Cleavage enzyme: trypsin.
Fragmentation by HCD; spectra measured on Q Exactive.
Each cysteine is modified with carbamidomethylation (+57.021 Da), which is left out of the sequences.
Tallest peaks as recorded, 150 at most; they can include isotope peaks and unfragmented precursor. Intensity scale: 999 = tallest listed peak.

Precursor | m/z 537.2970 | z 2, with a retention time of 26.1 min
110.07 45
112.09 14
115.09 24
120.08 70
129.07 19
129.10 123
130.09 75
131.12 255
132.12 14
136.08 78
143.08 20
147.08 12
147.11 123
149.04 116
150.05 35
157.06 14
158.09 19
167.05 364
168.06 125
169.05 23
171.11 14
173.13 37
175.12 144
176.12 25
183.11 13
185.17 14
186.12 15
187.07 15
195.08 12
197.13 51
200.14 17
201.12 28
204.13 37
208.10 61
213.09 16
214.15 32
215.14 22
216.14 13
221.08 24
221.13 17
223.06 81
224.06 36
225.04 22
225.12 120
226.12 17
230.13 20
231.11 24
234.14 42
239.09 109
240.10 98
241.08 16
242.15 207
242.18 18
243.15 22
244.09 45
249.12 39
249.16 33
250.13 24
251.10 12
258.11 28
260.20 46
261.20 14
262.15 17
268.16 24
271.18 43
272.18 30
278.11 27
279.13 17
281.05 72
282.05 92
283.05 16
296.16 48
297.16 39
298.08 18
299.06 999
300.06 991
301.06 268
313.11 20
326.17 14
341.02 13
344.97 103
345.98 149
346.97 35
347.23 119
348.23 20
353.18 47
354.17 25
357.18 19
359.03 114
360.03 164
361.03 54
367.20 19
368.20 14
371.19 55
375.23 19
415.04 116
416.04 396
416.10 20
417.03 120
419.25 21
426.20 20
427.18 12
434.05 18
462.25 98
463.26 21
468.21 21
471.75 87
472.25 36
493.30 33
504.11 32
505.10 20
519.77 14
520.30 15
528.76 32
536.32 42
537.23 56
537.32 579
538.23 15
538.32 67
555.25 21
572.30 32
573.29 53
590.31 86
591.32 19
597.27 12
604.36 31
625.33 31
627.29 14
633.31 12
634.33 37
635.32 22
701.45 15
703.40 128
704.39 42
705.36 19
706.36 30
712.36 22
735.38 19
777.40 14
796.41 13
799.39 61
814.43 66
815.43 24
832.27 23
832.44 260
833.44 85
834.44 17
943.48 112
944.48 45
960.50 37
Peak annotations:
  129.10 y1-H2O
  130.09 y1-NH3
  147.11 y1
  214.15 a2
  225.12 b2-NH3
  242.15 b2
  243.15 b2 M+1
  260.20 y2
  261.20 y2 M+1
  347.23 y3
  348.23 y3 M+1
  353.18 b3-H2O
  354.17 b3-NH3
  357.18 internal LQD
  371.19 b3
  462.25 y4
  463.26 y4 M+1
  471.75 y8-H2O(2+)
  472.25 y8-H2O(2+) M+1
  572.30 y5-H2O
  573.29 y5-NH3
  590.31 y5
  591.32 y5 M+1
  703.40 y6
  814.43 y7-H2O
  815.43 y7-H2O M+1
  832.44 y7
  833.44 y7 M+1
  834.44 y7 M+2
  943.48 y8-NH3
  944.48 y8-NH3 M+1
  960.50 y8
Top hit: LQELQDSLK (secure)
Modified residues: none; Chemical formula: C46H80N12O17; Monoisotopic mass: 1072.5764 Da; Bond coverage: 8 of 8; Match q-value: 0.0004; Measured neutral mass: 1072.579 Da; Residues the ladder does not order: none